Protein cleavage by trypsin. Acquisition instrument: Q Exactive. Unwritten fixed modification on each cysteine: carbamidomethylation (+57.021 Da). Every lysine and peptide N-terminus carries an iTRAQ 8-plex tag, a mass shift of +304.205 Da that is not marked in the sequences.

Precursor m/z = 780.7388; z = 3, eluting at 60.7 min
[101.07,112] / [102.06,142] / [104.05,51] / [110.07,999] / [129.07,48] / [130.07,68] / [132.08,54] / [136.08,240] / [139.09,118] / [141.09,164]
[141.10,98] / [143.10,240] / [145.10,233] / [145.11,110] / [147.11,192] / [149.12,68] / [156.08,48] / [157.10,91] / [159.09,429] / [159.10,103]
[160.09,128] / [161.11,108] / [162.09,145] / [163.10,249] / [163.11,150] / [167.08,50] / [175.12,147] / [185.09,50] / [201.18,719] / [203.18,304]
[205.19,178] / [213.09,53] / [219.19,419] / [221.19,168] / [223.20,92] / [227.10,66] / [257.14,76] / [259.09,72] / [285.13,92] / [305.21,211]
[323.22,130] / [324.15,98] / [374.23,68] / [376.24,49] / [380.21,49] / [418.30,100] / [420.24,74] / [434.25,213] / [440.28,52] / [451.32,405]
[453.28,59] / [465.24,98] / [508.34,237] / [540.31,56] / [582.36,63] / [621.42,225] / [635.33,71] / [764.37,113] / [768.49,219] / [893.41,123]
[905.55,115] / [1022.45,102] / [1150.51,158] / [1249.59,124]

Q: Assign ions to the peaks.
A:
  451.32 y1
  508.34 y2
  621.42 y3
  768.49 y4
  905.55 y5
  453.28 y5^2+
  434.25 b1
  635.33 b3
  764.37 b4
  893.41 b5
  1022.45 b6
  1150.51 b7
  1249.59 b8
  101.07 immonium Q
  102.06 immonium E
  110.07 immonium H
  159.09 immonium W
  305.21 whole tag

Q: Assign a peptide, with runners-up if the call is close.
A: ESNEEEQVWHFLGK [99%]

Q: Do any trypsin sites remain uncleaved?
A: The peptide contains none.

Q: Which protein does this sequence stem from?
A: Inorganic pyrophosphatase 2, mitochondrial (PPA2, Q9H2U2), residues 321 to 334.